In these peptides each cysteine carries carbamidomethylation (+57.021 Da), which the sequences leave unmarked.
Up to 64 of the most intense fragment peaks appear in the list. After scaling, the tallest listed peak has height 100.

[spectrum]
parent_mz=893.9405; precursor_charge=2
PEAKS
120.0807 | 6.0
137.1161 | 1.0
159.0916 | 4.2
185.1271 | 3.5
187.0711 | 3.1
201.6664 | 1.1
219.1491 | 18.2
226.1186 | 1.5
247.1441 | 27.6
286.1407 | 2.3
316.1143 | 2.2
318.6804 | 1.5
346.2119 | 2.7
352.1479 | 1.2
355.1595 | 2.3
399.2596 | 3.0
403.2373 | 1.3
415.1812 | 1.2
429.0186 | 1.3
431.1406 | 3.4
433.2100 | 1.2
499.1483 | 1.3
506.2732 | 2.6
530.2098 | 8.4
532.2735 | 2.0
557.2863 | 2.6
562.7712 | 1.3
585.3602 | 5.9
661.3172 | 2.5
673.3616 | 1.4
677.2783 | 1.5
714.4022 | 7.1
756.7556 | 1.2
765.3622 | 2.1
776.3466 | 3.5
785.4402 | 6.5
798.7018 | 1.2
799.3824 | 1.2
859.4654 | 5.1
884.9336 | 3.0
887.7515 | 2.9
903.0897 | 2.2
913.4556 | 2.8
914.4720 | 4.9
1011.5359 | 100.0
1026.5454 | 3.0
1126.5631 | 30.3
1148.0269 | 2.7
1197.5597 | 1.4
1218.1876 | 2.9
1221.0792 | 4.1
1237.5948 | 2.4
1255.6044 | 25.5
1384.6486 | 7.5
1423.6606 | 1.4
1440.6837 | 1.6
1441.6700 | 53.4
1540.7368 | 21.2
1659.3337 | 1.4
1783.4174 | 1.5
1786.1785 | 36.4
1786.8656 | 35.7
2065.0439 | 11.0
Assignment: VFVGEEDPEAESVTLR[Label:13C(6)15N(4)] - very high
PTMs: a heavy SILAC label on R16; Theoretical neutral mass: 1785.8660 Da; Precursor mass error: +0.2 ppm; Intensity explained: 76%; From protein: Fermitin family homolog 3 (FERMT3, Q86UX7); Residues: 20-35; Organism: Homo sapiens; Precursor neutral mass: 1785.866 Da; Order not shown by the fragments: V1-F2, P8-E9, S12-V13, T14-L15
Ion assignments: 1011.5359 (y9) | 1441.6700 (y13) | 1786.8656 (precursor) | 1126.5631 (y10) | 247.1441 (b2) | 1255.6044 (y11) | 1540.7368 (y14) | 219.1491 (a2) | 1384.6486 (y12) | 714.4022 (y6) | 785.4402 (y7) | 120.0807 (F immonium) | 585.3602 (y5) | 776.3466 (b7) | 185.1271 (y1) | 431.1406 (internal-GEED) | 187.0711 (internal-GE) | 399.2596 (y3) | 884.9336 (precursor-H2O++) | 346.2119 (b3) | 506.2732 (y9++) | 661.3172 (b6) | 1237.5948 (y11-H2O) | 286.1407 (internal-VGE) | 316.1143 (internal-GEE) | 532.2735 (b5) | 1423.6606 (y13-H2O) | 403.2373 (b4) | 415.1812 (internal-VGEE) | 433.2100 (internal-FVGE)

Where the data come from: The sample was taken from Homo sapiens. Experimental condition: strain: Jurkat T cells with heavy-labelled Raji B cells; material: PD-1-OST affinity-purified complexes from cell lysate; extract: Strep-Tactin affinity purification. Enzyme used for proteolysis: trypsin. Acquired on Orbitrap Fusion Lumos. Fragment peaks have been charge-reduced to 1+ wherever their charge could be determined.